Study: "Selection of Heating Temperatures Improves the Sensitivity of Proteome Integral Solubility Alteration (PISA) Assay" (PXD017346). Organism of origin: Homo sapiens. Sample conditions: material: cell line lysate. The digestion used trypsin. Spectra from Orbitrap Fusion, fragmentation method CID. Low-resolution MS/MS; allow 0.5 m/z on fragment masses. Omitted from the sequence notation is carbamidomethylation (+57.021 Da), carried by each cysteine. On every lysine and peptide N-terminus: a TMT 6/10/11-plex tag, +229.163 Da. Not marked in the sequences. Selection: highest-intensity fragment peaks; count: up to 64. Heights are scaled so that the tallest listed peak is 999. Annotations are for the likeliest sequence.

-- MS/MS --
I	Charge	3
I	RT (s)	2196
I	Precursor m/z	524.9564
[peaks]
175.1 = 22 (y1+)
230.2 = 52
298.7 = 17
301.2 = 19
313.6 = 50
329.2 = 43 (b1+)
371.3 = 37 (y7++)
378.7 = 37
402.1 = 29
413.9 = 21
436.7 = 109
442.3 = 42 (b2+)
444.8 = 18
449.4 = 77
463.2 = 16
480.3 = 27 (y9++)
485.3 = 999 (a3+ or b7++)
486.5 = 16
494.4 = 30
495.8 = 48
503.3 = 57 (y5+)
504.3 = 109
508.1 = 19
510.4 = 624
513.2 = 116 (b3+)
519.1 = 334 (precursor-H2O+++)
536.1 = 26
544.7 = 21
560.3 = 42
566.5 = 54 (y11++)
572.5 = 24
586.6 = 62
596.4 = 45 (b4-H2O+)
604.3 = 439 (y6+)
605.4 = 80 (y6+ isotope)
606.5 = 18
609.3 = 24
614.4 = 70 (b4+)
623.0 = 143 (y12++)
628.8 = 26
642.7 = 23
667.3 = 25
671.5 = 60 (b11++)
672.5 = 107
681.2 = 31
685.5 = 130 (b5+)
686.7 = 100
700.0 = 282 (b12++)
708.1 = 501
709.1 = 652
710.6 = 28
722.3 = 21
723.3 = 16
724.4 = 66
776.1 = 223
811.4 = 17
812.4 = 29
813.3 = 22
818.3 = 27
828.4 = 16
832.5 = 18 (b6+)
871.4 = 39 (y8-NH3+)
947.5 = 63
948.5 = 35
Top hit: VLATAFDTTLGGR + a sodium ion in place of a proton (+21.982 Da) (site open)
Confidence: 90%
Protein match: Heat shock 70 kDa protein 4 (HSPA4, P34932) | Protein positions: 222-234 | Measured neutral mass: 1571.847 Da